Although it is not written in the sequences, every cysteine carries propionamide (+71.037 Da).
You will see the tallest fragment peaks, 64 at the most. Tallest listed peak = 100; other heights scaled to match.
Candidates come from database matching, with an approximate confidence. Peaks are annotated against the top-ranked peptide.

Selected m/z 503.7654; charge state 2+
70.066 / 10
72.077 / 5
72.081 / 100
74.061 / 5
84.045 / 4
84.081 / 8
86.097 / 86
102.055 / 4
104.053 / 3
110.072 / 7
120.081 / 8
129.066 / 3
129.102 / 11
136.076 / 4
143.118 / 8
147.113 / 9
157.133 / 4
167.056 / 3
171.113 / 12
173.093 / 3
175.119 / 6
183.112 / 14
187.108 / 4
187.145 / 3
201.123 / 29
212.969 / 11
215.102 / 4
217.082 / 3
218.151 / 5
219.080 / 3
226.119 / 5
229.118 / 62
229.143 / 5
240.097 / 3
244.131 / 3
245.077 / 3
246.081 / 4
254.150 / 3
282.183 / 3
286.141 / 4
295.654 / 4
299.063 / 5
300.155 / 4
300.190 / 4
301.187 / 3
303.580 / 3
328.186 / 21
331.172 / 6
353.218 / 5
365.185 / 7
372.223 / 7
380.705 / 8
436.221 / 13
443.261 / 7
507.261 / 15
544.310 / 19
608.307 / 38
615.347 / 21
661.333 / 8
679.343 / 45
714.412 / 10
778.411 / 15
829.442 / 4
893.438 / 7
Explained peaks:
imm. V 72.081
imm. T 74.061
imm. K-NH3 84.081
imm. L/I 86.097
imm. M 104.053
y1-H2O 129.102
internal VA-CO 143.118
y1 147.113
internal VA 171.113
internal AT 173.093
internal DV-CO 187.108
a2 201.123
internal DV 215.102
y2 218.151
internal AM(ox) 219.080
internal ATA-H2O 226.119
b2 229.118
internal ATA 244.131
internal DVA 286.141
y6-H2O^2+ 295.654
a3 300.190
y3-CH4SO 301.187
b3 328.186
y7-H2O^2+ 331.172
y3 365.185
y4-CH4SO 372.223
y8-H2O^2+ 380.705
y4 436.221
y5-CH4SO 443.261
y5 507.261
y6-CH4SO 544.310
y6 608.307
y7-CH4SO 615.347
y7-H2O 661.333
y7 679.343
y8-CH4SO 714.412
y8 778.411
y9-CH4SO 829.442
y9 893.438
Possible sequences:
1. LDVATAAM(ox)AK	0.99
Mods: oxidation on M8
Molecular formula: C42H75N11O15S
Calculated monoisotopic mass: 1005.5165 Da
Error: -0.2 ppm
Share of listed intensity explained: 83%
Bond coverage: 9 of 9
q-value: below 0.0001
Protein match: Long-chain specific acyl-CoA dehydrogenase, mitochondrial (ACADL, A0AAA9U0U6)
Organism: Bos taurus
Order not fixed by the main ion series: none

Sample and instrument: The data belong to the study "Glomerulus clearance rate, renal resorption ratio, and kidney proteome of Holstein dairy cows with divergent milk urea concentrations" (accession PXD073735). This sample is of Bos taurus origin. Conditions of this sample: strain: German Holstein; material: kidney cortex and medulla; medium: total mixed ration, 15% crude protein. Proteins were cut into peptides with trypsin. Instrument of acquisition: Q Exactive HF.